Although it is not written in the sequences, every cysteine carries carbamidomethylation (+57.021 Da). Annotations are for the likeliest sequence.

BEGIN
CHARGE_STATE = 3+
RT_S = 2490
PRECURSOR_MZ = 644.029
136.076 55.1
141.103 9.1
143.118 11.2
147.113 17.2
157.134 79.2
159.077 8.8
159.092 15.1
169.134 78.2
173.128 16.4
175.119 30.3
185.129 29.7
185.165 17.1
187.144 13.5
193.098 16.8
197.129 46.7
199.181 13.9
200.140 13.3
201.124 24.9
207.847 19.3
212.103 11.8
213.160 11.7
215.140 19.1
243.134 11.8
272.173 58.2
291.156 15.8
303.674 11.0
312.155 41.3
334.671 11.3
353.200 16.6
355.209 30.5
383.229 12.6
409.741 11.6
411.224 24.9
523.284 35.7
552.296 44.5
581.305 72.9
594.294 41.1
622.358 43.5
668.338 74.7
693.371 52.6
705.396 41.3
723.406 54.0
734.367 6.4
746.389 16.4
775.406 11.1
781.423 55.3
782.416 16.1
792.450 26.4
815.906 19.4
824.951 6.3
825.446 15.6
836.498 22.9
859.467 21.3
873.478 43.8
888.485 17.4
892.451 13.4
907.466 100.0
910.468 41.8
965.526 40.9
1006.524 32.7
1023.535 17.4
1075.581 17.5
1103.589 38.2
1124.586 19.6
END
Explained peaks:
147.113,y1
355.209,y3
581.305,y5
291.156,y5 2+
668.338,y6
334.671,y6 2+
781.423,y7
910.468,y8
1124.586,y10
824.951,y16 2+
873.478,y17 2+
185.129,b2
200.140,y2-H2O
201.124,y2-NH3
892.451,y8-H2O
1006.524,y9-NH3
157.134,a2
212.103,internal PGG
Likeliest peptide: ALPPGGTLVTLELSPEHAK
Confidence in the match: 99%
Other candidates: nothing close
Theoretical neutral mass: 1929.0571 Da
Intensity explained: 32%
Backbone bonds with an ion: 9 of 18
Measured neutral mass: 1929.065 Da

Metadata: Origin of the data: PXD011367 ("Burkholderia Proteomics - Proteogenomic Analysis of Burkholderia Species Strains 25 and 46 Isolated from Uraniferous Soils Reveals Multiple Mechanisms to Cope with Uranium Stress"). Sample from Burkholderia sp. H5.7(2011). Two Burkholderia strains isolated from uranium-contaminated soil were grown in microcosms with or without uranyl nitrate to study how they cope with uranium stress. Cell proteomes from treated and untreated cultures at day 1, the time of maximum uranium depletion, were compared by label-free shotgun proteomics alongside genome sequencing. The sample: strain: SRS-46; genome: SAMN08567954; material: cells; treatment: uranyl nitrate; dose: 1000 µM uranium; time: 1 day; medium: 4 M medium with 0.04% yeast extract. Digestion was done with trypsin. Acquired on Q Exactive.